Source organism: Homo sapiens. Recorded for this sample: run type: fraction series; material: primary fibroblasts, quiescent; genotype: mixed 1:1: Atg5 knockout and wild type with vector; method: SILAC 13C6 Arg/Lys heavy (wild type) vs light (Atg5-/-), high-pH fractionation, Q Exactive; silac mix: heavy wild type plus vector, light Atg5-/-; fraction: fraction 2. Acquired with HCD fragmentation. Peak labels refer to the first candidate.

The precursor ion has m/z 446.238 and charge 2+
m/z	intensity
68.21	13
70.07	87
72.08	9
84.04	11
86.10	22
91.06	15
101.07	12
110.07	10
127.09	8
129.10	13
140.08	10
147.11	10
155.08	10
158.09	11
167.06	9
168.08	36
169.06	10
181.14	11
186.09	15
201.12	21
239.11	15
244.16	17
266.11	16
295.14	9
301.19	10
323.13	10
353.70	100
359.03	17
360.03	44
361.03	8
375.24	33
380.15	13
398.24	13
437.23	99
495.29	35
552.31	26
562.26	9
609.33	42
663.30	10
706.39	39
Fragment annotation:
* 147.11 = y1 +K
* 244.16 = y2 +P
* 301.19 = y3 +G
* 398.24 = y4 +P
* 495.29 = y5 +P
* 552.31 = y6 +G
* 609.33 = y7 +G
* 706.39 = y8 +P
* 353.70 = y8 2+
* 186.09 = b2 +QG
* 129.10 = y1-H2O
* 168.08 = b2-H2O
* 169.06 = b2-NH3
* 266.11 = b3-NH3
* 323.13 = b4-NH3
* 380.15 = b5-NH3
* 101.07 = a1
* 158.09 = a2
* 437.23 = precursor-H2O 2+
* 127.09 = GP-CO internal
* 155.08 = GP internal
* 70.07 = P immonium
* 84.04 = Q-NH3 immonium
Possible peptides:
- QGPGGPPGPK (very high, 99%)
Modified residues: none | Molecular formula: C39H62N12O12 | Monoisotopic mass: 890.4610 Da | Intensity explained: 71% | Cleavages seen: 8 of 9 | Precursor neutral mass: 890.461 Da | Order not shown by the fragments: Q1-G2